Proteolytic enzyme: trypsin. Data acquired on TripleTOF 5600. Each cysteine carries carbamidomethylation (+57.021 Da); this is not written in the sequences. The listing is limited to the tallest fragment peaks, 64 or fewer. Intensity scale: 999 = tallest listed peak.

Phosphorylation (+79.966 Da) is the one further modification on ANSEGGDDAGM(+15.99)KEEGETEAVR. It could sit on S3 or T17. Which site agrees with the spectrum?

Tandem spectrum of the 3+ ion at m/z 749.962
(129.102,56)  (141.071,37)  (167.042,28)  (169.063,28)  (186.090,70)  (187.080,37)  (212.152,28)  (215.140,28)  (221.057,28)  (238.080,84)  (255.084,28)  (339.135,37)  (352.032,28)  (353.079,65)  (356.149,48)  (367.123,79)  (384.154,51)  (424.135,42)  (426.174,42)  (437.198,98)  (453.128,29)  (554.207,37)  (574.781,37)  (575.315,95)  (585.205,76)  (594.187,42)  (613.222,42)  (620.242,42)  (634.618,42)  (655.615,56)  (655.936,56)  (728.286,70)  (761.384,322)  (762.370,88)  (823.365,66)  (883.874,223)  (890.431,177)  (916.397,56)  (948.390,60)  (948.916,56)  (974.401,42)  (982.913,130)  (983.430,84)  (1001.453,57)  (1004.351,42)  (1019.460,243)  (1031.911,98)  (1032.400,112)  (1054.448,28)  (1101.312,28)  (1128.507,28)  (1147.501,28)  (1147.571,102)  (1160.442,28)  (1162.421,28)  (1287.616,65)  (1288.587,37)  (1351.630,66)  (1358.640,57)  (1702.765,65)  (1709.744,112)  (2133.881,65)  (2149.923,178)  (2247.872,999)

The modification is located at S3, i.e. ANS(+79.97)EGGDDAGM(+15.99)KEEGETEAVR. When tested against y7 at 761.384, y17²⁺ at 883.874 and y9 at 1019.460, the placement at S3 holds and the placement at T17 does not.

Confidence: almost certain
Explained peaks:
ion	m/z
y7	761.384
y9	1019.460
y17²⁺	883.874
y8	890.431
y19-H3PO4²⁺	982.913
y16	1709.744
y10	1147.571
y8-NH3²⁺	437.198
y19²⁺	1031.911
y5	575.315
b2	186.090
y12	1351.630
b3	353.079
y17-CH4SO	1702.765
y18²⁺	948.390
y9-H2O	1001.453
b4-H3PO4	384.154
b7-H3PO4	613.222
b2-NH3	169.063
b11	1101.312